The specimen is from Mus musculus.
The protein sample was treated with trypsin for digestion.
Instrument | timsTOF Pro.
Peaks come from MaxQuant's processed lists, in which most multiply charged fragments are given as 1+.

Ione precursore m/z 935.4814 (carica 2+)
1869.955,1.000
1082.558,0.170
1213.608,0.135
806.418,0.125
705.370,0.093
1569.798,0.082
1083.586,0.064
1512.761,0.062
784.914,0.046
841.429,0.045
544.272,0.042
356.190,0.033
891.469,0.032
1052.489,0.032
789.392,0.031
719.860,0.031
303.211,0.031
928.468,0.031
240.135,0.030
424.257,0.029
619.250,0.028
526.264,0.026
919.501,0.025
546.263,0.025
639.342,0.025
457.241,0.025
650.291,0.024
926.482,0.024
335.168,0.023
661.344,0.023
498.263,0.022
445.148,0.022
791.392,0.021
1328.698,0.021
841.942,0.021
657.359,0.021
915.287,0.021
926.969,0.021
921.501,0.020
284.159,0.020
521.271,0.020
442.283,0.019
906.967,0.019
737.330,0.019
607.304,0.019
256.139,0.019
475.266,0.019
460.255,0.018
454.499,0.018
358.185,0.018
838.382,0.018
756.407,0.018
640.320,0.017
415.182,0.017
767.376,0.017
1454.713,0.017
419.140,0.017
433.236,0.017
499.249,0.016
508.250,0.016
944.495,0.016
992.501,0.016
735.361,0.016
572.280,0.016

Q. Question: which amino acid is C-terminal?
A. R, arginine.

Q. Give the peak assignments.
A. 303.211 [y2 +KR], 705.370 [y6], 806.418 [y7 +T], 919.501 [y8 +L], 460.255 [y8²⁺], 1082.558 [y9 +Y], 1213.608 [y10 +M], 607.304 [y10²⁺], 784.914 [y14²⁺], 841.429 [y15²⁺ +I], 544.272 [b6], 657.359 [b7 +I], 789.392 [y7-NH3], 284.159 [b3-H2O], 526.264 [b6-H2O], 639.342 [b7-H2O], 640.320 [b7-NH3], 926.482 [p-H2O²⁺], 926.969 [p-NH3²⁺], 1869.955 [p], 356.190 [internal-IGGQ]

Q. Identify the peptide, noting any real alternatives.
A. STIGGQIMYLTGMVDKR (secure)